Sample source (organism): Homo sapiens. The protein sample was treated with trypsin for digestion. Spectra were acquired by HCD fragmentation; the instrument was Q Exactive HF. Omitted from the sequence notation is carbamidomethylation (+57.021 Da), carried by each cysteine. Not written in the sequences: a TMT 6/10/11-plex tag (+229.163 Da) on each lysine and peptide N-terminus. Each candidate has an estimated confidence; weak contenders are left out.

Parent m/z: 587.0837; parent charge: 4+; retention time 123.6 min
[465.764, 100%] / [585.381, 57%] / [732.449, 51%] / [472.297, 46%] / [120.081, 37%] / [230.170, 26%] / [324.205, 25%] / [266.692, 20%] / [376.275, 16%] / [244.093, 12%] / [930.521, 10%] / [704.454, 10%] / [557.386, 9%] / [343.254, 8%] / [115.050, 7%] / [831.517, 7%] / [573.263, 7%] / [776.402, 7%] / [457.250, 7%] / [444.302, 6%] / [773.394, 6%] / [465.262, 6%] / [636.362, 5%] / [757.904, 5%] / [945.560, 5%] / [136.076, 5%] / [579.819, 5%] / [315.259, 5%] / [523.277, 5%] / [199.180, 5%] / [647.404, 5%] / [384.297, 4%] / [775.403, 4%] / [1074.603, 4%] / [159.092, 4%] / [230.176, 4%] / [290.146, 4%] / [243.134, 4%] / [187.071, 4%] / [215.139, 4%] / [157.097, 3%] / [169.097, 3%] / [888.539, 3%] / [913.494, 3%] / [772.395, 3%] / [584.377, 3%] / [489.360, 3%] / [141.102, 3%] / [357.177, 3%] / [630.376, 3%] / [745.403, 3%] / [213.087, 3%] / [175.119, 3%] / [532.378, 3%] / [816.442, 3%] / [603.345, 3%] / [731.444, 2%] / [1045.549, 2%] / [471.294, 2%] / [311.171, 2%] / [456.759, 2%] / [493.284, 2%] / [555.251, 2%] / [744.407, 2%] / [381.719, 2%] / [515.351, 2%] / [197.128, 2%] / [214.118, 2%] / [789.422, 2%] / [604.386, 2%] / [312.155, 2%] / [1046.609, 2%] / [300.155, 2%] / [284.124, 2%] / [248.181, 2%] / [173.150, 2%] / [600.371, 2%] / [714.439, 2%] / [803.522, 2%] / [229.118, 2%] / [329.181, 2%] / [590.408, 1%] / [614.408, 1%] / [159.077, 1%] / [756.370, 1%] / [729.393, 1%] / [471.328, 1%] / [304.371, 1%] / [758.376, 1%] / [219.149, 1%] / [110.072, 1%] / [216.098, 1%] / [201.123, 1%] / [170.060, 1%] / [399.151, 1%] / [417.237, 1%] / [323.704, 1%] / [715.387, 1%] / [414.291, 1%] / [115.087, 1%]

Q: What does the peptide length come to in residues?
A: Number of residues: 17.

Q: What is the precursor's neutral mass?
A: Mass (neutral) 2344.306 Da, computed as (m/z − 1.00728) × 4.

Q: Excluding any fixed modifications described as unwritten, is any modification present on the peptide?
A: No modifications to list.

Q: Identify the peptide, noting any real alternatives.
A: IELFVGGELIDPADDRK (99%)

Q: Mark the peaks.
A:
y1	376.28
y2	532.38
y2 2+	266.69
y3	647.40
y3 2+	324.21
y4 2+	381.72
y5 2+	417.24
y6	930.52
y6 2+	465.76
y7	1045.55
y7 2+	523.28
y8 2+	579.82
y9 2+	636.36
y11 2+	729.39
y12 2+	757.90
b1	343.25
b2	472.30
b3	585.38
b4	732.45
b5	831.52
b6	888.54
b7	945.56
b8	1074.60
y2-NH3	515.35
y3-NH3	630.38
y4-NH3	745.40
y5-NH3	816.44
y6-NH3	913.49
y6-H2O 2+	456.76
y6-NH3 2+	457.25
b4-H2O	714.44
a1	315.26
a2	444.30
a3	557.39
a4	704.45
a5	803.52
a8	1046.61
internal GG	115.05
internal PA-CO	141.10
internal VG	157.10
internal GE-CO	159.08
internal PA	169.10
internal GE	187.07
internal ID-CO	201.12
internal DP	213.09
internal VGG	214.12
internal EL-CO	215.14
internal ID	229.12
internal EL	243.13
internal GGE	244.09
internal DPA	284.12
internal GEL	300.16
internal GGEL	357.18
internal DPAD	399.15
internal PADDR	555.25
F immonium	120.08
whole tag	230.17

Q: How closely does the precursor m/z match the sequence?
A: From the calculated m/z, 587.0834, an error of +0.5 ppm follows.